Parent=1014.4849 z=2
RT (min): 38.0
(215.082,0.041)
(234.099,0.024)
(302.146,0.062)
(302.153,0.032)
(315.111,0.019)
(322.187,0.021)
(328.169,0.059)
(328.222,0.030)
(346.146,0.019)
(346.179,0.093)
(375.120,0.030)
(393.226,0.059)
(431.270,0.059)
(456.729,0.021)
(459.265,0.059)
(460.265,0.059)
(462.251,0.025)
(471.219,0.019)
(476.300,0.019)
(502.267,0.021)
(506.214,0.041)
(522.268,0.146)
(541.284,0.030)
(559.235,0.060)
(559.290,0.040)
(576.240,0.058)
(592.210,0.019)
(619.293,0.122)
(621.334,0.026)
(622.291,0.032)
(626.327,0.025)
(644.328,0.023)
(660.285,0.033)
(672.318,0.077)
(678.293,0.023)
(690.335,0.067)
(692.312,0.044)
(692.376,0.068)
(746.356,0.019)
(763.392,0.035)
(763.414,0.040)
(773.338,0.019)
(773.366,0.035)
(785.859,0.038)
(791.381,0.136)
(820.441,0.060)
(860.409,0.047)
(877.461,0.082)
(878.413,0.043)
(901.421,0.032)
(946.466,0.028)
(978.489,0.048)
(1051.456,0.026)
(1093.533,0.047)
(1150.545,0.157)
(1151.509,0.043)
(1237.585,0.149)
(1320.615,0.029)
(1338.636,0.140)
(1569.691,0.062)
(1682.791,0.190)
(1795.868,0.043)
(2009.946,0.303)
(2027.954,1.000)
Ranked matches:
1. MTIIC[+57.0215]ATSGDTGGAAVEAFR (0.99)
Molecular formula: C84H138N24O30S2
Explained intensity: 72%
Bond coverage: 17 of 19
Stretches of unproven order: M1-T2, F19-R20
Matched peaks:
  215.082 b2-H2O
  322.187 y2
  328.169 b3-H2O
  328.222 int(TII)
  346.179 b3
  393.226 y3
  431.270 a4
  459.265 b4
  522.268 y4
  619.293 b5
  621.334 y5
  672.318 b6-H2O
  690.335 b6
  692.376 y6
  763.414 y7
  773.366 b7-H2O
  791.381 b7
  820.441 y8
  860.409 b8-H2O
  877.461 y9
  878.413 b8
  978.489 y10
  1093.533 y11
  1150.545 y12
  1151.509 b11
  1237.585 y13
  1320.615 y14-H2O
  1338.636 y14
  1569.691 y16
  1682.791 y17
  1795.868 y18
  2027.954 precursor

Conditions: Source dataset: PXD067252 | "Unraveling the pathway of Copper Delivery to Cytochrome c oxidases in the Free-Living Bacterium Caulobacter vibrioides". Material from Caulobacter vibrioides NA1000 was analysed. Sample conditions: strain: NA1000; material: whole cells. The protease used was trypsin. MS used: timsTOF Pro.